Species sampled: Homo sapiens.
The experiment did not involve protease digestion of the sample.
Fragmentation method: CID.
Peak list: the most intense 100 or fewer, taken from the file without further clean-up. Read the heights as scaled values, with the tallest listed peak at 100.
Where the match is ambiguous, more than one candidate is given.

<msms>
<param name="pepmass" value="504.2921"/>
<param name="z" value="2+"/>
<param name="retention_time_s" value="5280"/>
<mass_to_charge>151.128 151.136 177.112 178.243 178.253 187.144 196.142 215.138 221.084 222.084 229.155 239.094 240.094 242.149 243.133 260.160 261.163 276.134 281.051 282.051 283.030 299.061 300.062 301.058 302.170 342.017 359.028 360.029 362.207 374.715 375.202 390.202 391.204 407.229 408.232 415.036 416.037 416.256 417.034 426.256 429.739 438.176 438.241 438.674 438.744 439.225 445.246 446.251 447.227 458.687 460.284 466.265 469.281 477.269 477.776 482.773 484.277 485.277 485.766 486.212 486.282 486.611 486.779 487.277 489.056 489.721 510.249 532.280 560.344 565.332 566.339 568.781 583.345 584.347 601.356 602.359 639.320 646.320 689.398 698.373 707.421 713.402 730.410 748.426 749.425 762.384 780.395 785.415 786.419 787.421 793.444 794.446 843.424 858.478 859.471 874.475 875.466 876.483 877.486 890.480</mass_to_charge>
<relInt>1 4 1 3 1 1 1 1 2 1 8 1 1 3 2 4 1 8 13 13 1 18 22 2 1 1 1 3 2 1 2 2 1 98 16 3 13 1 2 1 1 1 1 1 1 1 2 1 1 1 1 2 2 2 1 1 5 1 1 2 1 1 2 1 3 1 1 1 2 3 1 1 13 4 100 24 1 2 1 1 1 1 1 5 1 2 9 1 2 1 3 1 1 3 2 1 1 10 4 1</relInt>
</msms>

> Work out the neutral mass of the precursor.
From (m/z − 1.00728) × 2 we get 1006.570 Da.

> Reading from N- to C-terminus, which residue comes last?
That is leucine or isoleucine (L/I).

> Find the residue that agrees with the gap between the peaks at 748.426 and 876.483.
That is a gap of 128.057, so it matches glutamine (Q) (residue mass 128.059).

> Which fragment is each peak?
601.36 b6, 407.23 y3, 602.36 b6 13C, 408.23 y3 13C, 583.35 b6-18, 876.48 b8, 276.13 internal-FQ, 748.43 b7, 484.28 b5-18, 877.49 b8 13C, 584.35 b6-18 13C, 260.16 y2, 242.15 y2-18, 858.48 b8-18, 793.44 y7, 375.20 internal-VFQ, 243.13 y2-17, 390.20 y3-17, 730.41 b7-18, 215.14 b2, 749.43 b7 13C, 485.28 b5-18 13C, 794.45 y7 13C, 187.14 a2, 261.16 y2 13C, 302.17 b3, 391.20 y3-17 13C

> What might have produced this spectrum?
{"TLSSLVFQL": "99%"}

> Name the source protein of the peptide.
Serine/threonine-protein kinase mTOR (MTOR, P42345), residues 1176 to 1184.

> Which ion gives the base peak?
Identity of m/z 601.356: b6 - the first 6 residues (TLSSLV), charge 1+.